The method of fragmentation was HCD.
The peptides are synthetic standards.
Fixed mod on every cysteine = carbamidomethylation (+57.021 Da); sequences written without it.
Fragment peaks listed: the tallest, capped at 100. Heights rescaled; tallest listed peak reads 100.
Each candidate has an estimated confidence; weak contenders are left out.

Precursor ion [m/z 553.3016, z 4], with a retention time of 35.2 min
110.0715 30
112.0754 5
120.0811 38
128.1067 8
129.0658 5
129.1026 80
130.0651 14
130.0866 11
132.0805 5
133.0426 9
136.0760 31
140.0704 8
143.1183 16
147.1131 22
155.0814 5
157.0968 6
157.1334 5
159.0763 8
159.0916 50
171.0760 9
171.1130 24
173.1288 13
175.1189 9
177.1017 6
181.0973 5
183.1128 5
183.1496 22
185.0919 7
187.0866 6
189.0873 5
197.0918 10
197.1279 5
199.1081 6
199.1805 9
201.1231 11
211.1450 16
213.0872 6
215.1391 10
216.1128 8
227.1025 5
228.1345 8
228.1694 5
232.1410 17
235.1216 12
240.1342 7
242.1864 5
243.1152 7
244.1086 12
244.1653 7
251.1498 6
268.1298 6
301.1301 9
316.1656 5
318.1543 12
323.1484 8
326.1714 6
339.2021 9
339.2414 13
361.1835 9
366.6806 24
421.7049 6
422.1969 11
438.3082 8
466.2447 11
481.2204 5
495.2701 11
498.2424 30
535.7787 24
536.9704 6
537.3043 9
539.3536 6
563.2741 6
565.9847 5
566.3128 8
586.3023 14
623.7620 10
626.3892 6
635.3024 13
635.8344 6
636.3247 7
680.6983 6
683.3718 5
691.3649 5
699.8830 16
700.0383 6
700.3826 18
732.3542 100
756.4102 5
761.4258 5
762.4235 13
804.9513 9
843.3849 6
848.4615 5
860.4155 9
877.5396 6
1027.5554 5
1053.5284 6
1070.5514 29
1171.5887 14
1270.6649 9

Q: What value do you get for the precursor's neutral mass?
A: Evaluating 4 × (m/z − 1.00728) gives 2209.177 Da.

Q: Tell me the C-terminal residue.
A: Arginine, i.e. R.

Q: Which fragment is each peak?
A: y1 = 175.12, y2 = 232.14, y3 = 361.18, y3^2 = 181.10, y4 = 498.24, y5 = 635.30, y5^2 = 318.15, y6 = 732.35, y6^2 = 366.68, y7 = 860.42, y9 = 1070.55, y9^2 = 535.78, y10 = 1171.59, y10^2 = 586.30, y11 = 1270.66, y11^2 = 635.83, y12^2 = 699.88, y14^2 = 804.95, y14^3 = 536.97, y15^2 = 848.46, y15^3 = 565.98, y18^3 = 680.70, b2 = 171.11, b3 = 228.13, y4-17 = 481.22, y7-17 = 843.38, y7-18^2 = 421.70, y7-17^2 = 422.20, y9-17 = 1053.53, y12-17^2 = 691.36, a2 = 143.12, internal-SP-28 = 157.10, internal-TS-18 = 171.08, internal-VT-28 = 173.13, internal-VT-18 = 183.11, internal-PL-28 = 183.15, internal-SP = 185.09, internal-TS = 189.09, internal-TP = 199.11, internal-VT = 201.12, internal-PL = 211.15, internal-GW-28 = 216.11, internal-KV = 228.17, internal-LK = 242.19, internal-GW = 244.11, internal-GGW = 301.13, internal-PLQ = 339.20, internal-PLK = 339.24, internal-PLKV = 438.31, internal-PLKVT = 539.35, immonium H = 110.07, immonium W = 159.09, y14^3 M+1 = 537.30, y12^2 M+1 = 700.38

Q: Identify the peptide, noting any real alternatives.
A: LGGWTSPLKVTPLQPHHEGR, probability 99%

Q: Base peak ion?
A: Ion: y6. m/z: 732.3542. Corresponds to the last 6 residues (PHHEGR), charge 1+.

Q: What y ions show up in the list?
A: y1, y2, y3, y4, y5, y6, y7, y9, y10, y11, y12, y14, y15 and y18.

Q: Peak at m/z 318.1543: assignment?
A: You are looking at y5^2 at m/z 318.1543, which corresponds to the last 5 residues (HHEGR), charge 2+.